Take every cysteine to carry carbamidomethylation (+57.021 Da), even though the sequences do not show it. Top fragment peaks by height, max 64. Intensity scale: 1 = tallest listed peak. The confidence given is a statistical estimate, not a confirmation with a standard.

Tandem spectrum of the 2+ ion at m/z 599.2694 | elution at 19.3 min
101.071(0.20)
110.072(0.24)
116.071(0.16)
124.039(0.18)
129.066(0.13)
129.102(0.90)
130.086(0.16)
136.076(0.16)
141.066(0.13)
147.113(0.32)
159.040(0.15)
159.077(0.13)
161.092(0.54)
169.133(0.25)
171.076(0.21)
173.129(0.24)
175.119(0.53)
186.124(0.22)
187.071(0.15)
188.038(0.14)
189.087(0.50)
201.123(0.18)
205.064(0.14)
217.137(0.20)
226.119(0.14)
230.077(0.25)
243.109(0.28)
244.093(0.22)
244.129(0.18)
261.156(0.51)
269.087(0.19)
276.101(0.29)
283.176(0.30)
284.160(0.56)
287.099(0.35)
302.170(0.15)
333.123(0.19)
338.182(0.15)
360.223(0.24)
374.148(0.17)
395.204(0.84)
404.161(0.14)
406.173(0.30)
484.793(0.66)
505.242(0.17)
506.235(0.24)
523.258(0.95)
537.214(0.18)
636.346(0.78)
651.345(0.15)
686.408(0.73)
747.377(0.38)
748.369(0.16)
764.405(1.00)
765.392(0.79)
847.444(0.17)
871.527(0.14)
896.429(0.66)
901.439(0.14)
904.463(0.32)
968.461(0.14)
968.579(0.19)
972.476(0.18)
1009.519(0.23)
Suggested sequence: (+43.01)-DAGM(+15.99)QLQGYR (prob. 90%)
Elemental formula: C48H76N16O18S | Precursor mass error: -0.1 ppm | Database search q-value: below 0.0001 | Source protein: Aspartate aminotransferase, mitochondrial (Got2, P05202) | Location: 171-180 | Protein's organism: Mus musculus | Precursor neutral mass: 1196.524 Da
Identified fragments: y6 764.405; y4 523.258; y3 395.204; y5 636.346; y1 175.119; y6-NH3 747.377; b3 287.099; y8-CH4SO 904.463; internal AGM(+15.99) 276.101; b2 230.077; y4-NH3 506.235; Imm-Q 101.071; b3-H2O 269.087; internal GM(+15.99)Q 333.123; y7-CH4SO 847.444; Imm-Y 136.076; b1 159.040; y2 338.182; internal AGM(+15.99)Q 404.161; y8 968.461

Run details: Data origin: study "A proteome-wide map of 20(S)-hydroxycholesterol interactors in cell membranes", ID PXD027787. Species: Mus musculus. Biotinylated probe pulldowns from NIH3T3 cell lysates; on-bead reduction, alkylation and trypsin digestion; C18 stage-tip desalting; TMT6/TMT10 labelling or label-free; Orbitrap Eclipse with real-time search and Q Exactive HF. Protein digestion was performed with trypsin. Tandem mass spectra were obtained by HCD.